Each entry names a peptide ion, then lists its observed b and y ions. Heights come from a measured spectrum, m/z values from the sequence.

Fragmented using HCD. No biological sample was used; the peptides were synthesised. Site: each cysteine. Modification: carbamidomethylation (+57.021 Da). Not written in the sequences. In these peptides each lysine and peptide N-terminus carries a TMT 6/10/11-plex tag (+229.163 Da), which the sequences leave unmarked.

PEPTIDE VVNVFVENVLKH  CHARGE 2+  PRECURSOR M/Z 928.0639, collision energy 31
1) 850.529: 1000 (b11^2)
2) 329.239: 300 (b1)
3) 641.418: 240 (b4)
4) 428.307: 190 (b2)
5) 542.350: 190 (b3)
6) 513.335: 180 (y2)
7) 1214.709: 160 (y8)
8) 788.487: 150 (b5)
9) 626.419: 130 (y3)
10) 887.555: 120 (b6)
11) 968.573: 100 (y6)
12) 839.530: 90 (y5)
13) 1427.821: 90 (y10)
14) 1016.598: 80 (b7)
15) 1229.709: 80 (b9)
16) 1526.889: 80 (y11)
17) 1067.641: 70 (y7)
18) 1342.793: 70 (b10)
19) 1130.641: 50 (b8)
20) 1313.778: 50 (y9)
21) 725.487: 40 (y4)
22) 1700.051: 40 (b11)
23) 156.077: 30 (y1)
24) 763.948: 20 (y11^2)

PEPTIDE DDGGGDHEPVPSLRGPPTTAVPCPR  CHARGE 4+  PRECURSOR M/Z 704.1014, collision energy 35
1) 746.315: 1000 (b6)
2) 901.491: 870 (y17^2)
3) 442.191: 650 (b7^2)
4) 803.430: 480 (y15^2)
5) 506.712: 400 (b8^2)
6) 529.255: 180 (y4)
7) 555.238: 170 (b9^2)
8) 175.119: 150 (y1)
9) 345.197: 150 (b1)
10) 460.224: 150 (b2)
11) 1152.583: 90 (y11)
12) 272.172: 80 (y2)
13) 631.289: 70 (b5)
14) 852.964: 50 (y16^2)
15) 883.374: 50 (b7)
16) 966.012: 50 (y18^2)
17) 548.284: 40 (y10^2)
18) 574.267: 40 (b4)
19) 699.361: 40 (y6)
20) 1012.417: 40 (b8)
21) 1095.562: 40 (y10)
22) 604.773: 30 (b10^2)
23) 628.324: 30 (y5)
24) 800.408: 30 (y7)
25) 265.131: 20 (y4^2)
26) 517.246: 20 (b3)
27) 711.388: 20 (y13^2)
28) 998.509: 20 (y9)
29) 654.846: 10 (y12^2)

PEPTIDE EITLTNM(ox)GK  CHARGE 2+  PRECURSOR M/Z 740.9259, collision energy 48
1) 359.213: 1000 (b1)
2) 573.345: 380 (b3)
3) 472.297: 350 (b2)
4) 433.297: 230 (y2)
5) 376.276: 120 (y1)
6) 686.429: 110 (b4)
7) 787.476: 70 (b5)
8) 901.519: 20 (b6)

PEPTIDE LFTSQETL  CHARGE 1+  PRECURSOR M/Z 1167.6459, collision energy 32
1) 343.254: 1000 (b1)
2) 490.323: 950 (b2)
3) 935.504: 930 (b6)
4) 591.370: 780 (b3)
5) 806.461: 590 (b5)
6) 678.402: 490 (b4)
7) 1036.551: 400 (b7)

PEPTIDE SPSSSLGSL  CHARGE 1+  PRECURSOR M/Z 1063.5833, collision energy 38
1) 317.202: 1000 (b1)
2) 675.351: 550 (b5)
3) 588.319: 360 (b4)
4) 501.287: 250 (b3)
5) 788.435: 180 (b6)
6) 845.457: 160 (b7)
7) 747.388: 90 (y8)
8) 932.489: 90 (b8)
9) 219.134: 30 (y2)
10) 276.155: 30 (y3)
11) 132.102: 20 (y1)
12) 414.255: 20 (b2)

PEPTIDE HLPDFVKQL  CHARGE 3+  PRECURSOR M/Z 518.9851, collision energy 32
1) 480.313: 1000 (b2)
2) 346.700: 960 (b4^2)
3) 617.418: 930 (y3)
4) 648.397: 840 (b7^2)
5) 420.234: 540 (b5^2)
6) 367.229: 520 (b1)
7) 692.393: 450 (b4)
8) 839.461: 290 (b5)
9) 716.487: 180 (y4)
10) 260.160: 100 (y2)
11) 432.281: 90 (y5^2)
12) 863.555: 90 (y5)
13) 469.768: 70 (b6^2)
14) 538.321: 70 (y7^2)
15) 712.427: 60 (b8^2)
16) 978.582: 50 (y6)
17) 132.102: 40 (y1)
18) 240.660: 40 (b2^2)
19) 289.187: 40 (b3^2)
20) 577.366: 40 (b3)
21) 938.530: 30 (b6)

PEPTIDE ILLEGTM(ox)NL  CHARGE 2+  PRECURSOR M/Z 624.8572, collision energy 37
1) 569.422: 1000 (b3)
2) 698.465: 960 (b4)
3) 456.338: 870 (b2)
4) 755.486: 740 (b5)
5) 856.534: 600 (b6)
6) 343.254: 420 (b1)
7) 246.145: 210 (y2)
8) 132.102: 100 (y1)
9) 393.180: 80 (y3)
10) 1003.570: 70 (b7)

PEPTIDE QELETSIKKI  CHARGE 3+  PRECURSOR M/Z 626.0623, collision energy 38
1) 574.394: 1000 (y6^2)
2) 759.979: 920 (y9^2)
3) 487.271: 790 (b2)
4) 695.458: 740 (y8^2)
5) 358.229: 650 (b1)
6) 729.398: 580 (b4)
7) 638.916: 430 (y7^2)
8) 489.360: 420 (y2)
9) 600.355: 330 (b3)
10) 694.414: 330 (b8^2)
11) 423.812: 310 (y3^2)
12) 523.871: 280 (y5^2)
13) 917.478: 190 (b6)
14) 846.618: 170 (y3)
15) 830.446: 140 (b5)
16) 480.355: 130 (y4^2)

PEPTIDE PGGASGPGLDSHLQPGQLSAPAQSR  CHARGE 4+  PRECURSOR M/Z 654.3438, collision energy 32
1) 558.299: 1000 (y5)
2) 752.391: 940 (b14^2)
3) 716.369: 610 (y7)
4) 279.653: 450 (y5^2)
5) 631.820: 310 (b12^2)
6) 829.453: 310 (y8)
7) 688.362: 300 (b13^2)
8) 893.458: 300 (b17^2)
9) 629.337: 290 (y6)
10) 556.296: 140 (y11^2)
11) 1111.585: 130 (y11)
12) 461.247: 110 (y4)
13) 315.172: 50 (y6^2)
14) 390.210: 50 (y3)
15) 950.000: 50 (b18^2)
16) 1014.533: 40 (y10)
17) 1038.542: 40 (b10)
18) 175.119: 30 (y1)
19) 653.673: 30 (y19^3)
20) 957.511: 30 (y9)
21) 262.151: 20 (y2)
22) 744.377: 20 (y23^3)
23) 993.516: 20 (b19^2)
24) 1029.034: 20 (b20^2)
25) 620.326: 10 (y12^2)
26) 656.357: 10 (b6)
27) 923.515: 10 (b9)
28) 1125.574: 10 (b11)
29) 1375.717: 10 (b13)
30) 1503.775: 10 (b14)

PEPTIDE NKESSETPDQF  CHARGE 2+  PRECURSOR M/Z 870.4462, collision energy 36
1) 723.877: 1000 (b9^2)
2) 567.314: 590 (b6^2)
3) 617.838: 480 (b7^2)
4) 1133.620: 450 (b6)
5) 1234.668: 320 (b7)
6) 787.907: 180 (b10^2)
7) 506.225: 170 (y4)
8) 502.792: 110 (b5^2)
9) 830.514: 110 (b3)
10) 1446.748: 110 (b9)
11) 1004.578: 100 (b5)
12) 294.145: 70 (y2)
13) 917.546: 60 (b4)
14) 344.213: 50 (b1)
15) 701.471: 50 (b2)
16) 607.272: 40 (y5)
17) 166.086: 30 (y1)
18) 666.364: 30 (b8^2)
19) 409.172: 20 (y3)

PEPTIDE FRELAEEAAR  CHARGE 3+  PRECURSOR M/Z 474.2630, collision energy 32
1) 552.798: 1000 (b7^2)
2) 588.317: 650 (b8^2)
3) 646.315: 510 (y6)
4) 575.278: 450 (y5)
5) 175.119: 420 (y1)
6) 331.695: 420 (b3^2)
7) 488.277: 420 (b6^2)
8) 446.236: 340 (y4)
9) 317.193: 270 (y3)
10) 623.835: 250 (b9^2)
11) 759.400: 230 (y7)
12) 423.755: 140 (b5^2)
13) 388.237: 80 (b4^2)
14) 246.156: 60 (y2)
15) 1104.589: 50 (b7)
16) 662.382: 40 (b3)
17) 888.442: 40 (y8)
18) 975.546: 40 (b6)
19) 775.466: 30 (b4)
20) 846.503: 30 (b5)
21) 1175.626: 30 (b8)
22) 267.173: 20 (b2^2)
23) 533.340: 10 (b2)